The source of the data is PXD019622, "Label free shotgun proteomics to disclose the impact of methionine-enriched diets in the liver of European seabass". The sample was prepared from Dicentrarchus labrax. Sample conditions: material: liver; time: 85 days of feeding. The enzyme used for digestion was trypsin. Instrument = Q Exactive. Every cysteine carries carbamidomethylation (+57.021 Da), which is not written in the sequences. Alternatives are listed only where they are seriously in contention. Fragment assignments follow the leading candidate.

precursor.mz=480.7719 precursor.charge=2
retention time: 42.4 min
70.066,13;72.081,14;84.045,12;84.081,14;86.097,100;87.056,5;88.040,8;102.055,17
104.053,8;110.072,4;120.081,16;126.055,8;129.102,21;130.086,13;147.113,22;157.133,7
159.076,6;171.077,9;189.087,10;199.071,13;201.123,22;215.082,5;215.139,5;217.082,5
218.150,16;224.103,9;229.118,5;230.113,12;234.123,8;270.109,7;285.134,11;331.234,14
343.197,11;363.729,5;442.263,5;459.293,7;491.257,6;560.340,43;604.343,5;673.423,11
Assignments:
- 147.113: y1 +K
- 218.150: y2 +A
- 331.234: y3 +L
- 459.293: y4 +Q
- 560.340: y5 +T
- 673.423: y6 +L
- 217.082: b2 +ES
- 129.102: y1-H2O
- 130.086: y1-NH3
- 201.123: y2-NH3
- 442.263: y4-NH3
- 363.729: y7-H2O^2
- 199.071: b2-H2O
- 270.109: b3-H2O
- 102.055: a1
- 189.087: a2
- 159.076: internal SA
- 215.139: internal LT
- 230.113: internal TQ
- 343.197: internal LTQ
- 84.045: imm. E-H2O
- 84.081: imm. K-NH3
- 86.097: imm. L/I
Peptide: ESALTQLAK, probability 0.99
Modifications: none
Molecular formula: C41H73N11O15
Theoretical neutral mass: 959.5288 Da
Error: +0.5 ppm
Explained intensity: 73%
Bonds covered: 7 of 8
Source protein: IQ motif containing GTPase activating protein 2 (iqgap2, A0A8C4IQQ0)
Taxon: Dicentrarchus labrax
Residues the ladder does not order: E1-S2